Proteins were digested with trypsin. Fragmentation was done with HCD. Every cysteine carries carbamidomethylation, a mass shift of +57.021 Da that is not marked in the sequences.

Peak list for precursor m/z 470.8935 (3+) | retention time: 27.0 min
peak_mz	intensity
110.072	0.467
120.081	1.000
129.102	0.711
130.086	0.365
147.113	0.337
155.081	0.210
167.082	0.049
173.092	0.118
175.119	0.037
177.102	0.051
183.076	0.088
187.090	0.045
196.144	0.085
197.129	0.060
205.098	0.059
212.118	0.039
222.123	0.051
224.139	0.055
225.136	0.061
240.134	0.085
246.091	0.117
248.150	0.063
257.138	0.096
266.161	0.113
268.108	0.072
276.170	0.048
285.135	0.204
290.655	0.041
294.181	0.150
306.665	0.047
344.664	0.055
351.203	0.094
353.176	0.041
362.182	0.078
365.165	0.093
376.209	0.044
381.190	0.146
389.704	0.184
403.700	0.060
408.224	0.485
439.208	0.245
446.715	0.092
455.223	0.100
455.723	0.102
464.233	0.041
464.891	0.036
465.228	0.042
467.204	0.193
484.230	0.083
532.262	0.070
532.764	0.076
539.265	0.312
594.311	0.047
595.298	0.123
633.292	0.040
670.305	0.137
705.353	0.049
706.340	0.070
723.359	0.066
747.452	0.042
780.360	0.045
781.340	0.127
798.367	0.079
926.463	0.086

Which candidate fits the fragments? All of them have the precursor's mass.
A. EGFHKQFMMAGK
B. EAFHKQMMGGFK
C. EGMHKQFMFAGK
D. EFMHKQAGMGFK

The answer is B.

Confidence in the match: 99%
Annotated peaks: imm H (110.072); imm F (120.081); y1-H2O (129.102); y1-NH3 (130.086); y1 (147.113); a2 (173.092); int GF-CO (177.102); b2-H2O (183.076); int GF (205.098); int MGG (246.091); int FH-CO (257.138); int HK (266.161); y2-H2O (276.170); int FH (285.135); y2 (294.181); y3 (351.203); b6-H2O++ (362.182); y4 (408.224); y8-NH3++ (455.223); y8-NH3++ isotope (455.723); precursor-H2O+++ (464.891); precursor-H2O+++ isotope (465.228); b4-H2O (467.204); y9++ (532.262); y9++ isotope (532.764); y5 (539.265); b5-H2O (595.298); y6 (670.305); b6-H2O (723.359); y7-NH3 (781.340); y7 (798.367); y8 (926.463)